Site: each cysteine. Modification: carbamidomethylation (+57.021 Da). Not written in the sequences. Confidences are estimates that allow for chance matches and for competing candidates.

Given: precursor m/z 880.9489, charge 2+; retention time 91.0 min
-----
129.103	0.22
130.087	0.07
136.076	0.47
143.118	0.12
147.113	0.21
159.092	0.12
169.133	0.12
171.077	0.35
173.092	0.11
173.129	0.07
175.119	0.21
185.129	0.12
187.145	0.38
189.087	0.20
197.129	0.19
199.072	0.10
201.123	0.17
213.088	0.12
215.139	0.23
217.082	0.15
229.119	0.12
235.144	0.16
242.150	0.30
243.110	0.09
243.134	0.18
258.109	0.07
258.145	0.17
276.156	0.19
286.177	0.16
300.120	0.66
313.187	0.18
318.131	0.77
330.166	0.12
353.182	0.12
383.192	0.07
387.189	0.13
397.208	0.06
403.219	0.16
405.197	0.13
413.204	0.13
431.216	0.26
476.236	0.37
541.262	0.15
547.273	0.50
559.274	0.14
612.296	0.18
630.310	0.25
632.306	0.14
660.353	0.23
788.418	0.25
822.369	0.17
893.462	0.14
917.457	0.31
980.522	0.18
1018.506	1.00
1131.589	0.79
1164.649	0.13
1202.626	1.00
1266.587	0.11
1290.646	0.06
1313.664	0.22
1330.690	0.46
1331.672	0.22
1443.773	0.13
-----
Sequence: TSELQALTEQIAAEEK
Est. probability: 0.99
Modifications: none
Chemical formula: C74H125N19O30
Monoisotopic mass: 1759.8840 Da
Mass error: -0.4 ppm
Cleavages seen: 14 of 15
Observed mass: 1759.883 Da
Specificity: one end was not made by the enzyme
Fragment assignments: 129.103 (y1-H2O), 130.087 (y1-NH3), 147.113 (y1), 171.077 (b2-H2O), 185.129 (internal AL), 187.145 (internal LT-CO), 189.087 (b2), 197.129 (internal LT-H2O), 199.072 (internal SE-H2O), 215.139 (internal LT), 217.082 (internal SE), 242.150 (internal LQ), 243.134 (internal EL), 258.109 (internal EQ), 258.145 (y2-H2O), 276.156 (y2), 286.177 (internal ALT), 300.120 (b3-H2O), 313.187 (internal LQA), 318.131 (b3), 330.166 (internal SEL), 387.189 (y3-H2O), 403.219 (a4), 405.197 (y3), 413.204 (b4-H2O), 431.216 (b4), 476.236 (y4), 541.262 (b5-H2O), 547.273 (y5), 559.274 (b5), 612.296 (b6-H2O), 630.310 (b6), 660.353 (y6), 788.418 (y7), 917.457 (y8), 1018.506 (y9), 1131.589 (y10), 1202.626 (y11), 1313.664 (y12-NH3), 1330.690 (y12), 1443.773 (y13)

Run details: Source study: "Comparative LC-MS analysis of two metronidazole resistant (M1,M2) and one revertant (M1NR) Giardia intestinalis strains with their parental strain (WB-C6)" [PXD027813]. The sample material stems from Giardia lamblia ATCC 50803. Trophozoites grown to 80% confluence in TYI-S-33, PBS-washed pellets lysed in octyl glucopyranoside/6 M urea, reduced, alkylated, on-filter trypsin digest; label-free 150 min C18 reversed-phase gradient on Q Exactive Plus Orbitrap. Conditions of this sample: material: trophozoite cells; medium: TYI-S-33; strain: WB-C6; genotype: parental, metronidazole sensitive. The protease used was trypsin. Measured on Q Exactive Plus (HCD).